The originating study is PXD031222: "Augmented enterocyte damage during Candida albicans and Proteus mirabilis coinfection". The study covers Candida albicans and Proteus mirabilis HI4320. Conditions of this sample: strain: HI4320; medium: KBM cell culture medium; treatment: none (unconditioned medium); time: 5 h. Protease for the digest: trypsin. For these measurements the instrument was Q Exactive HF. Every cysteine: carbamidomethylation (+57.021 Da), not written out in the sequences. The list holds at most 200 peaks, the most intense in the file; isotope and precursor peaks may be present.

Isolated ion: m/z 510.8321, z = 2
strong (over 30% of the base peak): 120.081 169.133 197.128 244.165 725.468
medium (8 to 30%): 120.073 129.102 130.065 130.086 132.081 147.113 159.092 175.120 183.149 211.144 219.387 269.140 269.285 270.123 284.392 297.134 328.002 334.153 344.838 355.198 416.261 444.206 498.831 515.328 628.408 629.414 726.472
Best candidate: VPVPLVGALR
Match probability: 0.99
Chemical formula: C48H85N13O11
Matched intensity: 51%
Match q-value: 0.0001
Source protein: MmcQ/YjbR family DNA-binding protein (PMI0987, B4EVL1)
Order not fixed by the main ion series: V1-P2, G7-L9
Marked peaks: a2 = 169.133 | y1 = 175.120 | int. PL-CO = 183.149 | b2 = 197.128 | int. PL = 211.144 | y4 = 416.261 | y5 = 515.328 | y6 = 628.408 | y6 iso1 = 629.414 | y7 = 725.468 | y7 iso1 = 726.472